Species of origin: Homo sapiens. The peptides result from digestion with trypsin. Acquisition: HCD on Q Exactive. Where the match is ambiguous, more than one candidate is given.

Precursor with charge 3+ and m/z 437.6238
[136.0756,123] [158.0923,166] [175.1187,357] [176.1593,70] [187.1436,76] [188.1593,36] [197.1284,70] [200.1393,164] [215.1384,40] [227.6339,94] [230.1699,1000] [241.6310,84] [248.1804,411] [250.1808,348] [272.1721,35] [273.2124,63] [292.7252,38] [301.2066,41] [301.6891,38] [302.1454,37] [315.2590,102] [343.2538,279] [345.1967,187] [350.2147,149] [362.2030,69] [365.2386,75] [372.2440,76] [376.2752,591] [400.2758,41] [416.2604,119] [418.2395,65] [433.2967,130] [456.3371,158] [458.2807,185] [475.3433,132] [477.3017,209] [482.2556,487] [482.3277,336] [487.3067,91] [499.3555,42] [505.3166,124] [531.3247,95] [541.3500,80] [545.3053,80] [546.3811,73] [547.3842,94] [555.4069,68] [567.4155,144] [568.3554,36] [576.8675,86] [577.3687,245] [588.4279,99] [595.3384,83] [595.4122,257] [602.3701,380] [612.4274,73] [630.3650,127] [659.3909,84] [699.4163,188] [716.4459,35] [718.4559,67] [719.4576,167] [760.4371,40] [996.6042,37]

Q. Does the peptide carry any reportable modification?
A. Yes, it has a TMT 6/10/11-plex tag on the N-terminus and a TMT 6/10/11-plex tag on K7.

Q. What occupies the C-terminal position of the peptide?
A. Lysine, symbol K.

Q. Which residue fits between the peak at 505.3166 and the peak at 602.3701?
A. The match is proline (P): gap 97.0535, residue mass 97.0528.

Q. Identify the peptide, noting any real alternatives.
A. [TMT6plex]-LRLPPEK[TMT6plex] 0.99

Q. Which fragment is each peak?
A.
  230.1699 whole tag
  250.1808 b(2)++
  301.6891 y(3)++
  315.2590 a(1)
  343.2538 b(1)
  350.2147 y(4)++
  376.2752 y(1)
  482.3277 b(2)-NH3
  487.3067 y(2)-H2O
  499.3555 b(2)
  505.3166 y(2)
  595.4122 b(3)-NH3
  602.3701 y(3)
  699.4163 y(4)

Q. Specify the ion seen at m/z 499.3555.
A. m/z 499.3555 is assigned as b(2), that is, the first 2 residues (LR), charge 1+.